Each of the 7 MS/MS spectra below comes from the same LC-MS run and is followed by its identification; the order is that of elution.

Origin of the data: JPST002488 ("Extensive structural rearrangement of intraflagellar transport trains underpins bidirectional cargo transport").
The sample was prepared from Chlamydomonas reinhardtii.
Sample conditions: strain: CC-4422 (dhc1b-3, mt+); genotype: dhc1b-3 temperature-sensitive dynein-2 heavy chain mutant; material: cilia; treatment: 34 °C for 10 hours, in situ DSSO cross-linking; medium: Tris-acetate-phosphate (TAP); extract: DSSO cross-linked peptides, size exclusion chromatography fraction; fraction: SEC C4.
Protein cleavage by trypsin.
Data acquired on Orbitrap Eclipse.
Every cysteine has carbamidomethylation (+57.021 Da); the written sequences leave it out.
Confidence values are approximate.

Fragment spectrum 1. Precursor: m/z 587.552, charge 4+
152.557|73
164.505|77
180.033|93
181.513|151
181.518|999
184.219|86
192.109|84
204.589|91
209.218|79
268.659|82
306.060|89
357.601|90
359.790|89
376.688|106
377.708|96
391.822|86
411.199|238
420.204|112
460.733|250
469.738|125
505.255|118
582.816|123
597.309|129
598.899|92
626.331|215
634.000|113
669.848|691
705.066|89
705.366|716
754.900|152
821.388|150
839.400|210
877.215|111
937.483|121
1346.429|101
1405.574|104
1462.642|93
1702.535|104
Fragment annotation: 705.37 [y16(2+)], 669.85 [y15(2+)], 460.73 [b10-18(2+)], 411.20 [b9-18(2+)], 626.33 [y14(2+)], 839.40 [b9], 754.90 [y17(2+)], 821.39 [b9-18], 597.31 [y7], 469.74 [b10(2+)], 582.82 [y13(2+)], 937.48 [y11], 505.26 [b11(2+)], 420.20 [b9(2+)], 376.69 [b8(2+)]
Leading candidate: RPDSPGAASVASSARPGSVGGGPPGR (0.90)
Intensity explained: 53%; Cleavages seen: 8 of 25; Species: Chlamydomonas reinhardtii

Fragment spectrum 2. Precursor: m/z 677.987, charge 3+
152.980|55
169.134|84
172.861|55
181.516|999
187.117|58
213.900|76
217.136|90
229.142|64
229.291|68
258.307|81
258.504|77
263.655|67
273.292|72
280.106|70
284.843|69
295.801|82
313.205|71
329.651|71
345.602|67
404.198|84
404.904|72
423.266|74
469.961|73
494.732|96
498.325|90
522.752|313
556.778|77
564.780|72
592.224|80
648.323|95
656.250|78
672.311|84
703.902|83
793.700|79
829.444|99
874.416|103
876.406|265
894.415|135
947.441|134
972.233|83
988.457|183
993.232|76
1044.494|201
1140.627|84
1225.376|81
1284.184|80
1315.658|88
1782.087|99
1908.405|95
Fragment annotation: 522.75 [y9(2+)], 876.41 [y7], 1044.49 [y9], 988.46 [b8], 894.42 [y15(2+)], 947.44 [y8], 874.42 [b7], 494.73 [b8(2+)], 648.32 [b5], 217.14 [a2], 672.31 [precursor-17(3+)], 404.20 [internal-M(ox)KQ]
Leading candidate: LMM(ox)KQPENPADQEESLR (0.90)
Intensity explained: 32%; Cleavages seen: 6 of 16; Species: Chlamydomonas reinhardtii

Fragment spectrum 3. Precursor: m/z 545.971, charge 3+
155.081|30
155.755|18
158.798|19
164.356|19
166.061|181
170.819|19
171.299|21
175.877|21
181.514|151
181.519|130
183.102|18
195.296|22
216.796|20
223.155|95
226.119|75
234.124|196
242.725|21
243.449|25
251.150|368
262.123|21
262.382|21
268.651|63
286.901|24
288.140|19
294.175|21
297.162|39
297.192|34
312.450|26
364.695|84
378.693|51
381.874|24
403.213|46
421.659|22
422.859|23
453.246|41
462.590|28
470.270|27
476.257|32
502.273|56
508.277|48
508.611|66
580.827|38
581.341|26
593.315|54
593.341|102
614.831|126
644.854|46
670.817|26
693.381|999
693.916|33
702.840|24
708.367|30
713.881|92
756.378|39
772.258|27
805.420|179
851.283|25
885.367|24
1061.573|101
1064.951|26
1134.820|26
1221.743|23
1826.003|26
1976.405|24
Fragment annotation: 693.38 [y14(2+)], 251.15 [b2], 805.42 [y7], 593.34 [y5], 1061.57 [y10], 223.16 [a2], 226.12 [internal-PGA], 508.61 [y15(3+) isotope], 508.28 [y15(3+)], 403.21 [y7(2+)], 644.85 [y13(2+)], 453.25 [internal-PGAVGA], 580.83 [y11(2+)], 297.19 [internal-AKP], 476.26 [b5], 708.37 [y6], 155.08 [internal-PG], 462.59 [y14(3+)]
Leading candidate: IHPGAVGAKPDLAFSR (0.90)
Intensity explained: 54%; Cleavages seen: 8 of 15; Species: Chlamydomonas reinhardtii

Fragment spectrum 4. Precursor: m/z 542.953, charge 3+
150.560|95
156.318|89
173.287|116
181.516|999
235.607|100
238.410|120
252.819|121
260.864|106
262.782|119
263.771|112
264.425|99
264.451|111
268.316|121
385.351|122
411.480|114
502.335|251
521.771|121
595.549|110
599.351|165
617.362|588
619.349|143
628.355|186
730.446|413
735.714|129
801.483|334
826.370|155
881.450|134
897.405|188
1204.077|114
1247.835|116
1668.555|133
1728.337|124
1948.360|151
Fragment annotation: 617.36 [y5], 730.45 [y6], 801.48 [y7], 502.34 [y4], 897.41 [b11], 628.36 [y12(2+)], 599.35 [y5-18], 826.37 [b10], 619.35 [y12-18(2+)]
Leading candidate: AGGADPATNAALDTLLR (0.90)
Intensity explained: 40%; Cleavages seen: 5 of 16; Species: Chlamydomonas reinhardtii

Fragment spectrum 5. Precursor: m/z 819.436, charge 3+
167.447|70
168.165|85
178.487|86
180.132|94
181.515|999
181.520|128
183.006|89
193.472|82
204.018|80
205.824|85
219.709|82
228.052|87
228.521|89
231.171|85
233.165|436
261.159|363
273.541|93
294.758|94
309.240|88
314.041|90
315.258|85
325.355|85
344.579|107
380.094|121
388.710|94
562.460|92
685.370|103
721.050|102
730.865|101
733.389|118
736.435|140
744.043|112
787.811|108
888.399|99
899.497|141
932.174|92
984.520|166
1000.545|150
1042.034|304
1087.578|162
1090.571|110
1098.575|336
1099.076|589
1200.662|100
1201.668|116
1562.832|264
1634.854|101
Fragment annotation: 1099.08 [y18(2+) isotope], 233.17 [a2], 261.16 [b2], 1098.58 [y18(2+)], 1042.03 [y17(2+)], 1562.83 [y13], 984.52 [y16(2+)], 1087.58 [y9], 1000.55 [y8], 899.50 [y7], 736.44 [y6], 733.39 [y12(2+)], 1201.67 [y10 isotope], 685.37 [b11(2+)], 1200.66 [y10]
Leading candidate: FLLDNYKPHQLSTYALTLYR (0.99)
Intensity explained: 47%; Cleavages seen: 10 of 19; Species: Chlamydomonas reinhardtii

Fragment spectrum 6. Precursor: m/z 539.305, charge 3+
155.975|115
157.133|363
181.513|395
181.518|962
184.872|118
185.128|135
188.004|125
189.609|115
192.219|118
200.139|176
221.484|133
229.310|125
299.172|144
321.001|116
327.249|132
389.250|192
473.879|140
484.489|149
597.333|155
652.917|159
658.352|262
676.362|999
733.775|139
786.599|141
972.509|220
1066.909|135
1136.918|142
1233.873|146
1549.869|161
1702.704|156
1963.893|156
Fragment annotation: 676.36 [y6], 157.13 [a2], 658.35 [y6-18], 972.51 [y9-18], 389.25 [y3], 299.17 [b3], 185.13 [b2]
Leading candidate: ALNITLNSIGTELTR (0.90)
Intensity explained: 34%; Cleavages seen: 4 of 14; Species: Chlamydomonas reinhardtii

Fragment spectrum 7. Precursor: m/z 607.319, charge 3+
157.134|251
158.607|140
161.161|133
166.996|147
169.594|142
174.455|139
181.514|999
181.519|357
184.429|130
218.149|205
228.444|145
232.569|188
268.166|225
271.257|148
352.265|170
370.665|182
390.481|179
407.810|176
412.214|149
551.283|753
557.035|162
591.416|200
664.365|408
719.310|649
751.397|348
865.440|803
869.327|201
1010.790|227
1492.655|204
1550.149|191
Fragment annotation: 865.44 [y8], 551.28 [y5], 664.37 [y6], 751.40 [y7], 218.15 [y2]
Leading candidate: AAAAELVDTINSLGFEAK (0.90)
Intensity explained: 30%; Cleavages seen: 5 of 17; Species: Chlamydomonas reinhardtii